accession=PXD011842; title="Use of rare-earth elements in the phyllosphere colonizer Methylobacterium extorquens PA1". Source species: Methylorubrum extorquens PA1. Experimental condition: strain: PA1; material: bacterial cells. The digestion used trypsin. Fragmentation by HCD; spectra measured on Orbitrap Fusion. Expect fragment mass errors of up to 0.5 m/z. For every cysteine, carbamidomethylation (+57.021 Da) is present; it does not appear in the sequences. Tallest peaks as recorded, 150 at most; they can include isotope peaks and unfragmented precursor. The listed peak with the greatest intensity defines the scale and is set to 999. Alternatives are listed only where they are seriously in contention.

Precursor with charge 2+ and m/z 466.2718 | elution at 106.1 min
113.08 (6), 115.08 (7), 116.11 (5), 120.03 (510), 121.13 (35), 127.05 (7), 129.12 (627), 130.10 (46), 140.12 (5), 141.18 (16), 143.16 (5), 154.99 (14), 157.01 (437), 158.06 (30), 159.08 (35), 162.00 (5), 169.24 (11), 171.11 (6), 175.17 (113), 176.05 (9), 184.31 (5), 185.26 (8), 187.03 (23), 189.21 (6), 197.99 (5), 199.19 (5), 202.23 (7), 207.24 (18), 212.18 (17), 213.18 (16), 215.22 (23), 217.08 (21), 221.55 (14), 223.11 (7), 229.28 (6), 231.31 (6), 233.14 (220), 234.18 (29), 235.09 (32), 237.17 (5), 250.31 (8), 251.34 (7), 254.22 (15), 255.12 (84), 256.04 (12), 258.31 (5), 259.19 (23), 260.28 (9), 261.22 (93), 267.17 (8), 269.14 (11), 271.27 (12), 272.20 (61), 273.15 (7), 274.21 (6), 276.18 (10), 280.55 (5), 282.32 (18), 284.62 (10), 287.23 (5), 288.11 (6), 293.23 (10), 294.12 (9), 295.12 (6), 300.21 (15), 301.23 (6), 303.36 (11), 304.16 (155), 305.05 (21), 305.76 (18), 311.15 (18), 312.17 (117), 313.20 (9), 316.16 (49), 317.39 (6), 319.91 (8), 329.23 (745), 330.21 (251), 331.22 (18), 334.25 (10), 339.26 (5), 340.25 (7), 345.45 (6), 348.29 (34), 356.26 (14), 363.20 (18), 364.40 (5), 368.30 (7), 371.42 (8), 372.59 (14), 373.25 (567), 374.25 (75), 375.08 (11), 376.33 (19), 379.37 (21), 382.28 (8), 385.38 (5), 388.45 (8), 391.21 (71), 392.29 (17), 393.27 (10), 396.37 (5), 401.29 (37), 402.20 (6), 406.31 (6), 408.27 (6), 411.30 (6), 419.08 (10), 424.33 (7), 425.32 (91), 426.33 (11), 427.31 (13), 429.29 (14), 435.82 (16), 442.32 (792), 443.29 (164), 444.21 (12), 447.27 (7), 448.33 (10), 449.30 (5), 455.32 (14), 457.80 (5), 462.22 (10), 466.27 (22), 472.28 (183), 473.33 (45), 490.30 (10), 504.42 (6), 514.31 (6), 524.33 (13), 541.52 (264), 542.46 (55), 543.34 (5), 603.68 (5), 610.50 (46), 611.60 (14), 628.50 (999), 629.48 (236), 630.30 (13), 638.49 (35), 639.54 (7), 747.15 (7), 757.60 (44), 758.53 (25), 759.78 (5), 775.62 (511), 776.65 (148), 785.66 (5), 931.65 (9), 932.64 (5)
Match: (+43.01)-LFSVLGPR - good
PTMs: carbamylation on the N-terminus; Formula: C43H70N12O11; Precursor error: +0.4 ppm; Share of listed intensity explained: 77%; Bond coverage: 7 of 7; Protein: Large ribosomal subunit protein bL17 (rplQ, A9W4R4); Organism: Methylorubrum extorquens; Observed mass: 930.529 Da; Order not fixed by the main ion series: none
Identified fragments: y6 = 628.50, y4 = 442.32, y3 = 329.23, a1 = 129.12, b3-H2O = 373.25, y7 = 775.62, F immonium = 120.03, b1 = 157.01, y5 = 541.52, y6 iso1 = 629.48, b4-H2O = 472.28, y4 iso1 = 443.29, b2 = 304.16, y7 iso1 = 776.65, y3-NH3 = 312.17, y1 = 175.17, y4-NH3 = 425.32, y2-NH3 = 255.12, b3 = 391.21, y2 = 272.20, y5 iso1 = 542.46, y6-H2O = 610.50, b4-H2O iso1 = 473.33, b3 iso1 = 392.29, y6-H2O iso1 = 611.60, y4-NH3 iso1 = 426.33